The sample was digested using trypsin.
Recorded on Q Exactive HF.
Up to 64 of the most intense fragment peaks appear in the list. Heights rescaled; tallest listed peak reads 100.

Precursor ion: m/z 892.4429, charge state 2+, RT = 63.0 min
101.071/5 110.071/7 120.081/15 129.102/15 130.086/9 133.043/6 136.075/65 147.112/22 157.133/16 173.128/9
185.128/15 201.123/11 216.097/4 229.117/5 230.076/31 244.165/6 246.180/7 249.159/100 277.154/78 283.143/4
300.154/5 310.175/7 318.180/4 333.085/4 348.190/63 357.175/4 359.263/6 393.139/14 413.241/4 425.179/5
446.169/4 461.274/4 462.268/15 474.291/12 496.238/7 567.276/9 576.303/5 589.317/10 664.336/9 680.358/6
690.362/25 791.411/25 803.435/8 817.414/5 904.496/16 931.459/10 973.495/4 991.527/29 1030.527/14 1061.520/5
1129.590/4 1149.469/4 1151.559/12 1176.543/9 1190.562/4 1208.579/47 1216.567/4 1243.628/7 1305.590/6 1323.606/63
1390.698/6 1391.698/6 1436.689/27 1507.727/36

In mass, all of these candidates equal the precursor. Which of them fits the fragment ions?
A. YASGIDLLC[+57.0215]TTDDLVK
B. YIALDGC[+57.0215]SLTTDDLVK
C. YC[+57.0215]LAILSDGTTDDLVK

B, which is YIALDGC[+57.0215]SLTTDDLVK.

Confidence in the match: 0.99
Interpreted peaks: 129.102 -> y1-H2O, 130.086 -> y1-NH3, 133.043 -> imm(C(cam)), 136.075 -> imm(Y), 147.112 -> y1, 157.133 -> IA-CO internal, 173.128 -> SL-CO internal, 185.128 -> IA internal, 201.123 -> SL internal, 229.117 -> LD internal, 246.180 -> y2, 249.159 -> a2, 277.154 -> b2, 300.154 -> ALD internal, 333.085 -> DGC[+57.0215] internal, 348.190 -> b3, 357.175 -> ALDG internal, 359.263 -> y3, 413.241 -> IALD internal, 446.169 -> LDGC[+57.0215] internal, 461.274 -> b4, 474.291 -> y4, 567.276 -> y10-H2O 2+, 576.303 -> b5, 589.317 -> y5, 690.362 -> y6, 791.411 -> y7, 904.496 -> y8, 991.527 -> y9, 1151.559 -> y10, 1190.562 -> y11-H2O, 1208.579 -> y11, 1305.590 -> y12-H2O, 1323.606 -> y12, 1436.689 -> y13, 1507.727 -> y14